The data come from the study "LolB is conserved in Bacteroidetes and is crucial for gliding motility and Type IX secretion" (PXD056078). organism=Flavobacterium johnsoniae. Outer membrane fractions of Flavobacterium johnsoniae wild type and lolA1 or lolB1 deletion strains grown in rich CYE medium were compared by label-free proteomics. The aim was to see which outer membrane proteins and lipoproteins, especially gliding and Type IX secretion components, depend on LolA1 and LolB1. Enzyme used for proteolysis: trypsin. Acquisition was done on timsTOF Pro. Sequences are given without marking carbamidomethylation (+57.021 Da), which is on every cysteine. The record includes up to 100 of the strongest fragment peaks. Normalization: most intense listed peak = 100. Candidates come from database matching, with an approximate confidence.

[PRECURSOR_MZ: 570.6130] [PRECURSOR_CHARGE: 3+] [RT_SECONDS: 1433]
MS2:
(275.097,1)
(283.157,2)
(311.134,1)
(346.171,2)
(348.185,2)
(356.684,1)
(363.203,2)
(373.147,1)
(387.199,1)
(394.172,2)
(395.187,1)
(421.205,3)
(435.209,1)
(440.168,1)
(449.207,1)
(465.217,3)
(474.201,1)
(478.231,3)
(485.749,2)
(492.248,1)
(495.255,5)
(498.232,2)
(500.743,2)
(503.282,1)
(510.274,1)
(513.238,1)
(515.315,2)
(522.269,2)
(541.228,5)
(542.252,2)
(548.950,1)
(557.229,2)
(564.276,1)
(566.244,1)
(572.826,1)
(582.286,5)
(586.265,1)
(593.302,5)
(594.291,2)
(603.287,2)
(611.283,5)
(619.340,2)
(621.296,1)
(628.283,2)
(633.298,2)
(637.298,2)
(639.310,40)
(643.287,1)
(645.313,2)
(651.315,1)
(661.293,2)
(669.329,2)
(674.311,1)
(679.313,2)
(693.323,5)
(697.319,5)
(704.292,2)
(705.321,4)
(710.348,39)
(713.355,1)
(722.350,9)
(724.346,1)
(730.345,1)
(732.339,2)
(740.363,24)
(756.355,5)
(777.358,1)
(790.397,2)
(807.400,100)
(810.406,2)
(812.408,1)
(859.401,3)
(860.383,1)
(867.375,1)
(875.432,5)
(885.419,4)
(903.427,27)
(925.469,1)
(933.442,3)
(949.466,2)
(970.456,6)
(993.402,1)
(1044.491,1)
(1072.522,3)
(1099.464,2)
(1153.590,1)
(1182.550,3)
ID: AKYFTEYPAGSGQYK
Reliability: 0.99
Modifications: none; Theoretical neutral mass: 1708.8097 Da; Precursor mass error: +4.4 ppm; Intensity explained: 73%; From protein: RagB/SusD domain protein (Fjoh_0404, A5FMX2); Location: 298-312; Species: Flavobacterium johnsoniae; Precursor neutral mass: 1708.817 Da; Residues whose order the peaks leave open: A1-Y3, T5-E6, G12-K15
Ions assigned:
363.203,b3
421.205,y3-17
478.231,y4-17
495.255,y4
498.232,int(PAGSGQ)
500.743,b8^2
510.274,b4
541.228,int(YFTE)
564.276,y5-18
582.286,y5
593.302,b5-18
594.291,b5-17
621.296,y6-18
628.283,b12-17^2
639.310,y6
674.311,y12^2
693.323,y7-17
710.348,y7
722.350,b6-18
740.363,b6
807.400,y8
875.432,a7
885.419,b7-18
903.427,b7
970.456,y9
1182.550,y11-18